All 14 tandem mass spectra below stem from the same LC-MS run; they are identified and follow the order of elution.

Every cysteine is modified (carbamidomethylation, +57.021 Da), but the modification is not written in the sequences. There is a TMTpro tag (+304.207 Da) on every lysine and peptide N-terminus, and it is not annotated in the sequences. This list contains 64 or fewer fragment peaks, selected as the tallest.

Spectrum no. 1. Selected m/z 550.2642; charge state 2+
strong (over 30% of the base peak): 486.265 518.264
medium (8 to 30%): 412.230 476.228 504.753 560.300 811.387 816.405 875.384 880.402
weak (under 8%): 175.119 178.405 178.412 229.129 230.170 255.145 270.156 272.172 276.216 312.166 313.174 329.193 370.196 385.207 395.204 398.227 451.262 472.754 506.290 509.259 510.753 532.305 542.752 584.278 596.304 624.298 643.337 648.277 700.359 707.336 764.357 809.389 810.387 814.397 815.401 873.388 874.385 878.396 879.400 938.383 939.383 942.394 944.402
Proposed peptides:
1. M[+15.9949]GDM[+15.9949]GPR [0.90]
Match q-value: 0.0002; Precursor neutral mass: 1098.514 Da; Residues the ladder does not order: G2-D3
Identified fragments: precursor-CH4SO^2+ 518.264 | y4-CH4SO 412.230 | b3-CH4SO 560.300 | y4 476.228 | b3 624.298 | y2-NH3 255.145 | b5-CH4SO 764.357 | a3 596.304 | y3-NH3 312.166 | y3 329.193 | y6 648.277 | b4-CH4SO 707.336 | y6-CH4SO 584.278 | y2 272.172 | y1 175.119

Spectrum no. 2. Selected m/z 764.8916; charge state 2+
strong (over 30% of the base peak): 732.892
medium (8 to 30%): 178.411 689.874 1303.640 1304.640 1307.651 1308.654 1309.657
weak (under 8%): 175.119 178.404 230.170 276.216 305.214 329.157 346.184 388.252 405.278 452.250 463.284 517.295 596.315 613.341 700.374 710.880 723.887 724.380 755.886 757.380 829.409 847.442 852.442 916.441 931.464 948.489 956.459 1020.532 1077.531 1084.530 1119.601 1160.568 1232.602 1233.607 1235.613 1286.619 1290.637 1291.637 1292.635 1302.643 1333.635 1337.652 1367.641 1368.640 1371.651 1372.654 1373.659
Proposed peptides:
1. M[+15.9949]ETFSPAVGNR [0.90]
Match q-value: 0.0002; Precursor neutral mass: 1527.769 Da; Residues the ladder does not order: P6-A7, G9-N10
Identified fragments: precursor-CH4SO^2+ 732.892 | y9 948.489 | y10 1077.531 | y8 847.442 | y6 613.341 | b5-CH4SO 852.442 | y1 175.119 | b5 916.441 | b7-CH4SO 1020.532 | y7 700.374 | y3 346.184 | whole tag 305.214 | y6-NH3 596.315 | b7 1084.530 | b8-CH4SO 1119.601 | b2-CH4SO 517.295 | y3-NH3 329.157 | b1 452.250 | precursor-H2O^2+ 755.886 | b4 829.409 | y9-NH3 931.464

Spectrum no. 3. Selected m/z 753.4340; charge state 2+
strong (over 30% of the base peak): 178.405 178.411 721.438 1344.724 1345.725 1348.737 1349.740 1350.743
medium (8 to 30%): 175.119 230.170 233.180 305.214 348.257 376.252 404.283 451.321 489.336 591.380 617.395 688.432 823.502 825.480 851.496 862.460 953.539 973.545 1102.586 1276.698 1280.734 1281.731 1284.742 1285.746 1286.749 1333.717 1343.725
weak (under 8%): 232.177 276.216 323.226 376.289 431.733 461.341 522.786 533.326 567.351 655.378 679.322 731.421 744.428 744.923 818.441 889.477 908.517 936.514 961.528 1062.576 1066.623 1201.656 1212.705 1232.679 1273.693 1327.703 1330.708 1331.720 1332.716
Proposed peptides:
1. VENSQVTVAVR [0.90]
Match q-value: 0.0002; Precursor neutral mass: 1504.853 Da; Residues the ladder does not order: N3-Q5, V8-A9
Identified fragments: y10 1102.586 | whole tag 305.214 | y1 175.119 | b1 404.283 | y9 973.545 | b5 862.460 | a1 376.289 | precursor-NH3^2+ 744.923 | b2 533.326 | b9 1232.679 | b6 961.528 | b7 1062.576 | precursor-H2O^2+ 744.428
Probably co-isolated: AIQAYGM[+15.9949]K, charge 2, m/z 753.44; its peaks: y1 451.321 | b2 489.336 | b3 617.395 | y3 655.378 | b4 688.432 | y4 818.441 | b5 851.496 | y5 889.477 | b6 908.517

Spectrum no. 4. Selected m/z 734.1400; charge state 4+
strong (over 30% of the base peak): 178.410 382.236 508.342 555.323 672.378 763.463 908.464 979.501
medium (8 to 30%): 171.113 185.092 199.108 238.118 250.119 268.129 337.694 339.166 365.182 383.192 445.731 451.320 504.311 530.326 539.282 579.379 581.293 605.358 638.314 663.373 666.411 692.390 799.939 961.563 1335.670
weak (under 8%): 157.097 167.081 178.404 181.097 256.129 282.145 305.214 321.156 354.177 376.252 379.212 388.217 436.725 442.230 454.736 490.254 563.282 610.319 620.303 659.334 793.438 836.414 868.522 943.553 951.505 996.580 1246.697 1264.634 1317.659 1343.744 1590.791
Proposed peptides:
1. AQTSTDAPTSAPSAPPSTPTPSAGK [0.99]
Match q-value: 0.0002; Precursor neutral mass: 2932.531 Da; Residues the ladder does not order: P8-S10, P12-A14, P16-T18, P19-T20
Identified fragments: b7 979.501 | y11^2+ 672.378 | y5 763.463 | y5^2+ 382.236 | b6 908.464 | y2 508.342 | y7 961.563 | y3 579.379 | y4 666.411 | b2 504.311 | b11 1335.670 | PPST internal 383.192 | b3 605.358 | y11-H2O^2+ 663.373 | SAP-H2O internal 238.118 | PPSTPT internal 581.293 | PT-CO internal 171.113 | PT internal 199.108 | PS internal 185.092 | b4 692.390 | y1 451.320 | y14^2+ 799.939 | PS-H2O internal 167.081 | b11-H2O 1317.659 | b1 376.252 | PS-CO internal 157.097 | SAP internal 256.129 | PT-H2O internal 181.097 | a7 951.505 | PPS internal 282.145 | b10 1264.634 | b5 793.438 | y10 1246.697 | y11 1343.744 | y7-H2O 943.553 | b14 1590.791 | whole tag 305.214

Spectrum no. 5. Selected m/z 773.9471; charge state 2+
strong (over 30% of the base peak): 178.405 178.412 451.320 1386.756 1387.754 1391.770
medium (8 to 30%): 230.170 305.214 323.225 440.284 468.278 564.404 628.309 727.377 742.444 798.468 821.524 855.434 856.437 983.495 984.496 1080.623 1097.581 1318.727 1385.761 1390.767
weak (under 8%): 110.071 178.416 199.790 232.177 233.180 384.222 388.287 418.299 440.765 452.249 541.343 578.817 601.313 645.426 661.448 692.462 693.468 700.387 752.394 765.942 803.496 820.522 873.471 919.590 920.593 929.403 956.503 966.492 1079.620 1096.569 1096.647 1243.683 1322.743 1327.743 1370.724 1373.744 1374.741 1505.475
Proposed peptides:
1. YCVQQLK [0.99]
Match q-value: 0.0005; Precursor neutral mass: 1545.880 Da; Residues the ladder does not order: none
Identified fragments: y1 451.320 | whole tag 305.214 | b1 468.278 | y2 564.404 | b2 628.309 | b3 727.377 | b4 855.434 | b5 983.495 | a1 440.284 | y4 820.522 | y3 692.462 | y4-NH3 803.496 | y6 1079.620 | y5 919.590 | b6 1096.569

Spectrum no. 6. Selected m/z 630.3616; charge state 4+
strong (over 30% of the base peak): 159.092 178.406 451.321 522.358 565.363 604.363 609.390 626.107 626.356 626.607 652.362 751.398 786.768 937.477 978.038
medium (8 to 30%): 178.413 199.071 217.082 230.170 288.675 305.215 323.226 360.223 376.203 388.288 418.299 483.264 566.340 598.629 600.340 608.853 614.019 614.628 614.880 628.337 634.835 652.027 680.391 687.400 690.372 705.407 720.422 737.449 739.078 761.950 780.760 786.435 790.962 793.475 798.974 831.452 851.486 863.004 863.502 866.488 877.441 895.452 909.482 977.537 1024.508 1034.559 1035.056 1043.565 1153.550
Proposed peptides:
1. RDLEIERPILGQNDNK [0.90]
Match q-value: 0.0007; Precursor neutral mass: 2517.417 Da; Residues the ladder does not order: R1-D2, L3-R7, P8-G11
Identified fragments: y1 451.321 | precursor-NH3^4+ iso1 626.356 | b14^3+ iso1 652.362 | precursor-NH3^4+ iso2 626.607 | precursor-NH3^4+ 626.107 | b14^2+ iso1 978.038 | y2 565.363 | b14^3+ 652.027 | b14^2+ 977.537 | whole tag 305.215 | b7-NH3^2+ 600.340 | b9-NH3^2+ 705.407 | b6-NH3 1043.565 | b12^2+ iso1 863.502 | b2^2+ 288.675 | y3 680.391 | b10-NH3^2+ 761.950 | b12^2+ 863.004 | b11^2+ 798.974 | b7^2+ 608.853 | b15^2+ 1034.559

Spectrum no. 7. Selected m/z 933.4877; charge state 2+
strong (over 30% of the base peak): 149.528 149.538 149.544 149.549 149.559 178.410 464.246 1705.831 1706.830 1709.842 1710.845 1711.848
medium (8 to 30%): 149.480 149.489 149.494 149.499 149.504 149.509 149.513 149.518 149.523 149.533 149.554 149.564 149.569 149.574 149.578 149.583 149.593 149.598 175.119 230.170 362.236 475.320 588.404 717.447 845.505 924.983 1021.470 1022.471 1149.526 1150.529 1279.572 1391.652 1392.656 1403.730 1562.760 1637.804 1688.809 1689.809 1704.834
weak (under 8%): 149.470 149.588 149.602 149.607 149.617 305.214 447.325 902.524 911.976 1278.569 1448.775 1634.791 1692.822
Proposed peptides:
1. GILEQGWQADSTTR [0.90]
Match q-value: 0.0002; Precursor neutral mass: 1864.961 Da; Residues the ladder does not order: W7-D10, S11-T13
Identified fragments: y4 464.246 | b2 475.320 | b1 362.236 | b4 717.447 | b3 588.404 | y1 175.119 | y10 1149.526 | y9 1021.470 | b5 845.505 | y12 1391.652 | a2 447.325 | whole tag 305.214 | y11 1278.569 | b6 902.524

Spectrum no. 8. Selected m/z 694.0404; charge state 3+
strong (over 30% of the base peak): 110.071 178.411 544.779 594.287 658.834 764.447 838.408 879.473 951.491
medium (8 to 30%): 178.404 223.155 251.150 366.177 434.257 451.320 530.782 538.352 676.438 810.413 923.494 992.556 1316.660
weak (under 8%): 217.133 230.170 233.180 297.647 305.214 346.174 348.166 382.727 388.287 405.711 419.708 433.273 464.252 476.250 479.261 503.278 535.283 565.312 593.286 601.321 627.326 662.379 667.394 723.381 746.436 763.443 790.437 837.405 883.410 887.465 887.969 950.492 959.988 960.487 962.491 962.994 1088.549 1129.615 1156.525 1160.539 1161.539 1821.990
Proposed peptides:
1. ECPFLHIDPESK [0.99]
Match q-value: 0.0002; Precursor neutral mass: 2079.099 Da; Residues the ladder does not order: P3-F4
Identified fragments: y4 764.447 | b5 951.491 | immonium H 110.071 | b4 838.408 | y5 879.473 | b2 594.287 | b6^2+ 544.779 | b8^2+ 658.834 | y2 538.352 | a5 923.494 | y1 451.320 | y6 992.556 | a4 810.413 | HID internal 366.177 | b1 434.257 | LH-CO internal 223.155 | b8 1316.660 | LH internal 251.150 | y3 667.394 | y7 1129.615 | y7^2+ 565.312 | b6 1088.549 | whole tag 305.214 | b7^2+ 601.321 | y4^2+ 382.727 | LHID internal 479.261 | y4-H2O 746.436 | PFLHID internal 723.381

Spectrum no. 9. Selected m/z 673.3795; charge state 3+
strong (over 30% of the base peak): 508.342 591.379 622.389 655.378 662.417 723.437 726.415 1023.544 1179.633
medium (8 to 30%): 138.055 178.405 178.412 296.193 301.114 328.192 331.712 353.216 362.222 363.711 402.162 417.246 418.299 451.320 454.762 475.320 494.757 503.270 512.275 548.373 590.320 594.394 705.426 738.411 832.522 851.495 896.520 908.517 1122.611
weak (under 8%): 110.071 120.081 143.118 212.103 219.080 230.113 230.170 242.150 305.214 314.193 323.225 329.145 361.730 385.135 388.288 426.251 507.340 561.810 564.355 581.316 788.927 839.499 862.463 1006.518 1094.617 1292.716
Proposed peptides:
1. LGFTQGDVGLAM[+15.9949]GK [0.99]
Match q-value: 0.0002; Precursor neutral mass: 2017.117 Da; Residues the ladder does not order: none
Identified fragments: y2 508.342 | b7 1023.544 | b3 622.389 | b9 1179.633 | y3 655.378 | y3-CH4SO 591.379 | b4 723.437 | y4 726.415 | y4-CH4SO 662.417 | y1 451.320 | b5 851.495 | b1 418.299 | b8 1122.611 | y6-CH4SO 832.522 | b2 475.320 | y3-CH4SO^2+ 296.193 | y3^2+ 328.192 | y6 896.520 | y4-CH4SO^2+ 331.712 | QGD internal 301.114 | b4-H2O 705.426 | y4^2+ 363.711 | TQGD internal 402.162 | b6 908.517 | a3 594.394 | TQ internal 230.113 | whole tag 305.214 | b10 1292.716 | GLA internal 242.150 | GDVG internal 329.145 | AM[+15.9949] internal 219.080 | a8 1094.617 | immonium F 120.081 | TQ-H2O internal 212.103 | b7-NH3 1006.518 | y5 839.499

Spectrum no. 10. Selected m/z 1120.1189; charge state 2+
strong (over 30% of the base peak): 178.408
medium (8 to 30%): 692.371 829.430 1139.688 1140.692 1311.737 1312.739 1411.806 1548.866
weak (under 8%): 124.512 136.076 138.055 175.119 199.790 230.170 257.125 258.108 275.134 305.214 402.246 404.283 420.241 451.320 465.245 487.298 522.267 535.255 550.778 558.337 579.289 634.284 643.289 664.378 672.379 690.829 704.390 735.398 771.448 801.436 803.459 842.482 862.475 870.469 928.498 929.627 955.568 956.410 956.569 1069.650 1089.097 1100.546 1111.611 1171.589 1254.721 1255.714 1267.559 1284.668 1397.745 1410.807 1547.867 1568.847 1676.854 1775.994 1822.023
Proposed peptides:
1. CGGLHVGDAILAVNGVNLR [0.99]
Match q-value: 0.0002; Precursor neutral mass: 2238.223 Da; Residues the ladder does not order: G15-V16, N17-L18
Identified fragments: y11 iso1 1140.692 | y13 iso1 1312.739 | y11 1139.688 | y13 1311.737 | b5 829.430 | b4 692.371 | b8 1100.546 | precursor-NH3^2+ 1111.611 | b6 928.498 | a4 664.378 | b1 465.245 | b3 579.289 | y14 1410.807 | y15 1547.867 | y8 842.482 | y1 175.119 | b10 1284.668 | a5 801.436 | y6 672.379 | y3 402.246 | y9 955.568 | whole tag 305.214 | b11 1397.745 | b9 1171.589 | y12 iso1 1255.714 | y12 1254.721 | y5 558.337 | b2 522.267 | y7 771.448

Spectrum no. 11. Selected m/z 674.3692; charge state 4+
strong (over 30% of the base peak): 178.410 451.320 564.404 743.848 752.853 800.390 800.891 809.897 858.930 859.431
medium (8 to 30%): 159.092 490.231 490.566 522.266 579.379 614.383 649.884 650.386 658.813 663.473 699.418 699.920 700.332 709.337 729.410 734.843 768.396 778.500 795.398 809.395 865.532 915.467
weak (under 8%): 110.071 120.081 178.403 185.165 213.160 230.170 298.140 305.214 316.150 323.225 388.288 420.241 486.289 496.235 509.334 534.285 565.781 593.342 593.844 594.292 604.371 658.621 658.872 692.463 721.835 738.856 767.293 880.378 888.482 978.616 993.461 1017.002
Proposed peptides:
1. DNPHFQSGETSIVISDVLK [0.99]
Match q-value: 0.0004; Precursor neutral mass: 2693.448 Da; Residues the ladder does not order: P3-H4
Identified fragments: y1 451.320 | y2 564.404 | b11-H2O^2+ 743.848 | b12-H2O^2+ iso1 800.891 | b12-H2O^2+ 800.390 | b11^2+ 752.853 | b13^2+ iso1 859.431 | b13^2+ 858.930 | b12^2+ iso1 809.897 | b12^2+ 809.395 | b9^2+ 658.813 | y5 865.532 | b10^2+ 709.337 | b10-H2O^2+ 700.332 | y4 778.500 | y3 663.473 | b6^2+ 522.266 | b5 915.467 | b4 768.396 | IV-CO internal 185.165 | immonium H 110.071 | whole tag 305.214 | b8^2+ 594.292 | ISD-H2O internal 298.140 | b1 420.241 | b7^2+ 565.781 | b2 534.285 | y6 978.616 | ISD internal 316.150 | IV internal 213.160 | immonium F 120.081

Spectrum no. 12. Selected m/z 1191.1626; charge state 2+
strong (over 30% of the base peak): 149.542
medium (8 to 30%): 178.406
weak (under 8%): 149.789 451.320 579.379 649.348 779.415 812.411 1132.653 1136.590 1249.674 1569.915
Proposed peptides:
1. NTEYPLNLPVEDIQK [0.90]
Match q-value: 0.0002; Precursor neutral mass: 2380.311 Da; Residues the ladder does not order: N1-E3, P5-N7, P9-I13
Identified fragments: y7 1132.653 | b4 812.411 | b3 649.348 | b7 1136.590 | y11 1569.915 | y1 451.320 | b8 1249.674 | y2 579.379

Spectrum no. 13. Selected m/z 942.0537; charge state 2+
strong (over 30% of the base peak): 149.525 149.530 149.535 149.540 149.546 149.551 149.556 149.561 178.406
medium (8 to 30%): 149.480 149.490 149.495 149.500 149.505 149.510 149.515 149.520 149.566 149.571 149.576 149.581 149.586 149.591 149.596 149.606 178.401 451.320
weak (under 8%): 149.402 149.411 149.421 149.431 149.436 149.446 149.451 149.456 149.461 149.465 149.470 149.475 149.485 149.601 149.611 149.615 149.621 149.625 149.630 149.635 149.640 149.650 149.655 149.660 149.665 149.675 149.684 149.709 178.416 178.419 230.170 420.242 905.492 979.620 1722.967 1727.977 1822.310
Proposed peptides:
1. DLSGLDAETLLK [0.90]
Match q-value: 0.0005; Precursor neutral mass: 1882.093 Da; Residues the ladder does not order: L2-D6, A7-L11
Identified fragments: y1 451.320 | b1 420.242 | b6 905.492

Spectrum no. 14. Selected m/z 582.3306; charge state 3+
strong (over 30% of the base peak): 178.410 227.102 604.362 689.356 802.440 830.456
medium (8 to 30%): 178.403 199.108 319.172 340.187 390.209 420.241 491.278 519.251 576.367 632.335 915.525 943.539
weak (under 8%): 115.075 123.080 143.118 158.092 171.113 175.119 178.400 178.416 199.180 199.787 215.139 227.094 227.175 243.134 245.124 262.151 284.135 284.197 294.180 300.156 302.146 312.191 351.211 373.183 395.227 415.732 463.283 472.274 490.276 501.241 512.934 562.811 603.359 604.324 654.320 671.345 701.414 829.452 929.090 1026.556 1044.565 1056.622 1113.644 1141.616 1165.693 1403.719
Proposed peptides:
1. DALPELLGLEAGSR [0.99]
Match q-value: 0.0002; Precursor neutral mass: 1743.970 Da; Residues the ladder does not order: none
Identified fragments: b3 604.362 | y7 689.356 | b5 830.456 | y8 802.440 | PE internal 227.102 | b2 491.278 | y4 390.209 | b6 943.539 | y5 519.251 | y9 915.525 | y6 632.335 | b1 420.241 | LPE internal 340.187 | a3 576.367 | PE-CO internal 199.108 | y3 319.172 | y10 1044.565 | y11 1141.616 | y1 175.119 | LG-CO internal 143.118 | y4-NH3 373.183 | b8 1113.644 | LG internal 171.113 | y3-NH3 302.146 | y5-H2O 501.241 | LL-CO internal 199.180 | y7-H2O 671.345 | a2 463.283 | y1-NH3 158.092 | y2-NH3 245.124 | y2 262.151 | b4 701.414 | EL-CO internal 215.139 | y10-H2O 1026.556 | LL internal 227.175 | b7 1056.622 | GLE internal 300.156 | EL internal 243.134 | LLG internal 284.197

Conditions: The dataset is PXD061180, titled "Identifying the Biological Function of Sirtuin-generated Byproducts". The biological material was derived from Homo sapiens. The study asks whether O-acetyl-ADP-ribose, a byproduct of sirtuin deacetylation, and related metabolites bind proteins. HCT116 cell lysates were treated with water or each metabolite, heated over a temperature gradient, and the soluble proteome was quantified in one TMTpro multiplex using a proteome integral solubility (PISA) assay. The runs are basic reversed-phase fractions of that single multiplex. Recorded for this sample: strain: HCT116; material: cell lysate; extract: soluble fraction after 48-58 °C heat gradient; multiplexed treatments: water control, O-acetyl-ADP-ribose, ADP-ribose, nicotinamide, NAD, AMP (1 mM each). Proteolysis: trypsin. Fragmentation by HCD; spectra measured on Orbitrap Fusion Lumos.